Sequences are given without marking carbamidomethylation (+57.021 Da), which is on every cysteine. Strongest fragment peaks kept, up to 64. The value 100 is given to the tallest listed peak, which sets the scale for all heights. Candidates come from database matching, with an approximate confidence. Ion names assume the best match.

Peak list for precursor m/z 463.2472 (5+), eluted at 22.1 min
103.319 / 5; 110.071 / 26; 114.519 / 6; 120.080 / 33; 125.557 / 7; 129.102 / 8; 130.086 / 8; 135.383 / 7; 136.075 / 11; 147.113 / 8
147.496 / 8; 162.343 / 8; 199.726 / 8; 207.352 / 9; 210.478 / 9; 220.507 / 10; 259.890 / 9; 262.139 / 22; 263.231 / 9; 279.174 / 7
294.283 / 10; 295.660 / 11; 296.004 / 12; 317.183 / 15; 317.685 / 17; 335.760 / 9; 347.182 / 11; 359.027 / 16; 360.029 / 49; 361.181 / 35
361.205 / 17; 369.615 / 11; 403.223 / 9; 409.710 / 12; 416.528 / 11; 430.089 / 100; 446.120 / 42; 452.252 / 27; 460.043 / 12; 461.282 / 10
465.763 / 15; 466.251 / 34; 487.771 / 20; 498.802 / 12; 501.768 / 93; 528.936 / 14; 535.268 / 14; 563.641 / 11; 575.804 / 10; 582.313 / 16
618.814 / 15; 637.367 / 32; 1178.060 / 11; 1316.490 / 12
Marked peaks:
ion	m/z
y1	147.113
y2	262.139
y3	361.205
y10++	582.313
b4++	295.660
b5++	361.181
b6++	409.710
b7++	466.251
b8++	501.768
b10++	618.814
y1-H2O	129.102
y1-NH3	130.086
y8-H2O++	465.763
imm. H	110.071
imm. F	120.080
imm. Y	136.075
Proposed peptide: RRNYMPLAFSQHTIHVVDK
ID confidence: 99%
Elemental formula: C103H162N32O27S | Calculated mass: 2311.2008 Da | Error: -0.5 ppm | Explained intensity: 38% | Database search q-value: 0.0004 | From protein: Isoform 3 of Dynactin subunit 4 (DCTN4, Q9UJW0-3) | Precursor neutral mass: 2311.200 Da | Stretches of unproven order: R1-Y4, Q11-V16

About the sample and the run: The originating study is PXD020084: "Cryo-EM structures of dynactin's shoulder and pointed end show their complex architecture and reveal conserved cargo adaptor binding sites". Sample organism: Homo sapiens. Purified dynactin crosslinked with BS3, acetone precipitated, reduced, alkylated, Lys-C/trypsin digested; crosslinks enriched by SCX or peptide SEC fractionation; nanoLC on 50 cm EASY-Spray column, Orbitrap Fusion Lumos data-dependent acquisition. Sample details: run type: fraction series; material: purified dynactin complex from brain; treatment: BS3 crosslinking; dose: 1.5 mM BS3; time: 2 hours crosslinking at 4 °C; extract: peptide size exclusion crosslink enrichment; fraction: SEC fraction 10. The enzyme used for digestion was trypsin. Run on Orbitrap Fusion Lumos.